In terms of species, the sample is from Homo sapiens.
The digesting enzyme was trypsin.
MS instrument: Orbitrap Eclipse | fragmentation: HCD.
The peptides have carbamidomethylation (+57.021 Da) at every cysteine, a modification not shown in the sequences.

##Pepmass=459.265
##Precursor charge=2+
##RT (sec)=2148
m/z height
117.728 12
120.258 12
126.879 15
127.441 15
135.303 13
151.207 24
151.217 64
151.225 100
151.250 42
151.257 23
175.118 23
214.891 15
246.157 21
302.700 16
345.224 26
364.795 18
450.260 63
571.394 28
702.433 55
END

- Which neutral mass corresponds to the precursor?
  The expression (m/z − 1.00728) × 2 evaluates to 916.515 Da.

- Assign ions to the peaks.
  175.118 [y(1) +R], 246.157 [y(2) +A], 345.224 [y(3) +V], 571.394 [y(5) +IL], 702.433 [y(6) +M], 450.260 [precursor-H2O 2+]

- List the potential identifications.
  QSMILVAR, 99%

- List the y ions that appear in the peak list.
  y1, y2, y3, y5 and y6.

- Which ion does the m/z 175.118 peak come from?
  The peak at m/z 175.118 is assigned to y(1), which represents the last residue (R), charge 1+.

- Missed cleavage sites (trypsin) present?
  None present.

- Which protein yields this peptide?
  Eukaryotic elongation factor 2 kinase (EEF2K, O00418), residues 611 to 618.